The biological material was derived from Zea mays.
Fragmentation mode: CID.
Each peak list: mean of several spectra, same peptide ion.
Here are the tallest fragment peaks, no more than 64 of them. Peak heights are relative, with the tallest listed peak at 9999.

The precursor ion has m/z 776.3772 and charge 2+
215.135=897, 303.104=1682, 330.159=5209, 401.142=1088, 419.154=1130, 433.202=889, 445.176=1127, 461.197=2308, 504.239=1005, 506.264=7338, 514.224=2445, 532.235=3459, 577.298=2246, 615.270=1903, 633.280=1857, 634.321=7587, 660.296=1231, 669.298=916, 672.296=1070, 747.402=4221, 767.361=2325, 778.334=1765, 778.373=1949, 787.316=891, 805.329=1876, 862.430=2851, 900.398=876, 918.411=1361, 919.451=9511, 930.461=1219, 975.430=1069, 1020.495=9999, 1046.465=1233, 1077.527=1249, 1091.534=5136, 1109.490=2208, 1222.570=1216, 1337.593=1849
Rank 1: TLDMATGDLGAPAYR
Certainty: secure, 99%
Cleavages seen: 10 of 14
Explained peaks:
y4	506.264
y5	577.298
y6	634.321
y7	747.402
y8	862.430
y9	919.451
y10	1020.495
y11	1091.534
y12	1222.570
y13	1337.593
y13(2+)	669.298
b2	215.135
b3	330.159
b4	461.197
b5	532.235
b6	633.280
b8	805.329
b9	918.411
b10	975.430
b11	1046.465
y13-H2O(2+)	660.296
b5-H2O	514.224
b6-H2O	615.270
b7-H2O	672.296
b8-H2O	787.316
b9-H2O	900.398
a4	433.202
a5	504.239
prec-H2O(2+)	767.361
int. DMAT	419.154